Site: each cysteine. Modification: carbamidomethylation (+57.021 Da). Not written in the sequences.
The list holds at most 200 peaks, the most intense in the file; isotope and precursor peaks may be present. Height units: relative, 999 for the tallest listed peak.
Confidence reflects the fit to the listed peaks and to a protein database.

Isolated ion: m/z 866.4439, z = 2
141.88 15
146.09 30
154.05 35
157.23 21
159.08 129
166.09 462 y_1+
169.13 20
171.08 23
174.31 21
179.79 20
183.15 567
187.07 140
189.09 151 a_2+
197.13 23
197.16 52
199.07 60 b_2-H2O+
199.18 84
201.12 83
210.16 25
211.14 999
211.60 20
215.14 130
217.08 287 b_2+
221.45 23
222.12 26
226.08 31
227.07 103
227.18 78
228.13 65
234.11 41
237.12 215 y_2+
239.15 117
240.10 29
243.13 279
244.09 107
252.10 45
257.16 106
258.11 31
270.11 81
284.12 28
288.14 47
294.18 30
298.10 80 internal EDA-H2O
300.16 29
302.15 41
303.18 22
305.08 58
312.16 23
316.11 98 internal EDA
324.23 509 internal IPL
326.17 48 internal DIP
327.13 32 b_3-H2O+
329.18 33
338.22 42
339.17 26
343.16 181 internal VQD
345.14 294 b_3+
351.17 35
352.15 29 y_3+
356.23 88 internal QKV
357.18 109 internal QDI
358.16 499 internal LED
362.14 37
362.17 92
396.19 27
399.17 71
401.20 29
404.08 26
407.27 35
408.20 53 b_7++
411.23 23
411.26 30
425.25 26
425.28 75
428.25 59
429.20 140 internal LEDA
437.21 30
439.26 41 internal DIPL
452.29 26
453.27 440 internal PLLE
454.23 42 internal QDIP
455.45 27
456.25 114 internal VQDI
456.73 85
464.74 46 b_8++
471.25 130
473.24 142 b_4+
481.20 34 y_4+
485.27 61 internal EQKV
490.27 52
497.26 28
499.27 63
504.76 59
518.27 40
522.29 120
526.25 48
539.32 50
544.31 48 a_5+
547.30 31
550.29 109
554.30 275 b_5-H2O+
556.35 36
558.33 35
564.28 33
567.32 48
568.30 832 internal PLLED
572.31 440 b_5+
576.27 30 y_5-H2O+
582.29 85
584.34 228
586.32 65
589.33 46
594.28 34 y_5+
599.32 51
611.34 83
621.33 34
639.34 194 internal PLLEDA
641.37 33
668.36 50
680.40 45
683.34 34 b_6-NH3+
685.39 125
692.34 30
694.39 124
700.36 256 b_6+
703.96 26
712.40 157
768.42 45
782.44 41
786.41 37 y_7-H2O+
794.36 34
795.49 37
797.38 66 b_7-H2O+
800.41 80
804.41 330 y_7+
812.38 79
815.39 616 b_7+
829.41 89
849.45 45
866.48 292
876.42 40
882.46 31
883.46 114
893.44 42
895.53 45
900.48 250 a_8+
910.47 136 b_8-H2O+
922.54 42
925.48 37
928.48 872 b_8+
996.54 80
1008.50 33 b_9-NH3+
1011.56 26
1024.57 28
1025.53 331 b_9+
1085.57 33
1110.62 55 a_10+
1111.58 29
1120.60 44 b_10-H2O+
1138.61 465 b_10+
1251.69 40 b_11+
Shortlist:
1. SEQKVQDIPLLEDAF (99%)
Modifications: none; Elemental formula: C77H122N18O27; Theoretical neutral mass: 1730.8727 Da; Cleavages seen: 13 of 14; Species: Caenorhabditis elegans; Neutral mass: 1730.873 Da

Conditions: The sample analysed here came from Caenorhabditis elegans. Conditions of this sample: strain: syp-4::ha(ie29); gfp::cosa-1(meIs8); genotype: HA-tagged SYP-4, GFP-tagged COSA-1; material: meiotic nuclei from germline; time: young adult (48 hours after L1); medium: peptone-enriched nematode growth medium with E. coli OP50; treatment: bait: anti-HA antibody (SYP-4::HA); extract: anti-HA immunoprecipitation, in-gel digestion. Enzymatic digestion was performed using chymotrypsin.